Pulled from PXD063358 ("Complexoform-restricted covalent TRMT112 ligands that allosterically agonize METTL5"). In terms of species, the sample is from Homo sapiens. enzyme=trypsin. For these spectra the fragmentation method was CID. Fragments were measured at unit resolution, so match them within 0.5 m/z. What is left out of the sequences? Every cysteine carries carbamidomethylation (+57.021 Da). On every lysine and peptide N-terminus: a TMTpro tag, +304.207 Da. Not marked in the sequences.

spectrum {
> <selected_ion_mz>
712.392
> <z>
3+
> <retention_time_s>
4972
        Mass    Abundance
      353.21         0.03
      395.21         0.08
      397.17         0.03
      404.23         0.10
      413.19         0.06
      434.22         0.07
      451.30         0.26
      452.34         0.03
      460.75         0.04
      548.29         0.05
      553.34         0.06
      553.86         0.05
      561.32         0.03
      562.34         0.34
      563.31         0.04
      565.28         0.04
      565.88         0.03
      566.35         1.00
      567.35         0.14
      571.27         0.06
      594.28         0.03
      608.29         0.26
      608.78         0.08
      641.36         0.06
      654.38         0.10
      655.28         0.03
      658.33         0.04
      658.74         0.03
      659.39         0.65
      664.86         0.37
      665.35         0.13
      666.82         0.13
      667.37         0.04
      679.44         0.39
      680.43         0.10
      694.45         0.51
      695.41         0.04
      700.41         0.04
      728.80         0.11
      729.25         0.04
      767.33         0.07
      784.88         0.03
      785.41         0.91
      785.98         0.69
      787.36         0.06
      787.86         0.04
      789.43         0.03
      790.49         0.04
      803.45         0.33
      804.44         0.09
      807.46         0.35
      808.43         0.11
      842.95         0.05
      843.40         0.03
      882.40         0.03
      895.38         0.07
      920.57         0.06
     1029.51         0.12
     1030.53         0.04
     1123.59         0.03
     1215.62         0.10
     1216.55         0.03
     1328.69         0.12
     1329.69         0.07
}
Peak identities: 451.30 = y1 +K; 728.80 = y10^2; 679.44 = b9^2; 785.98 = y11^2 or b11^2
Top hit: FLDEVQAYSNVNK, 0.45; alternatively AVNEAGVGEPVELDK, 0.30
Precursor neutral mass: 2134.154 Da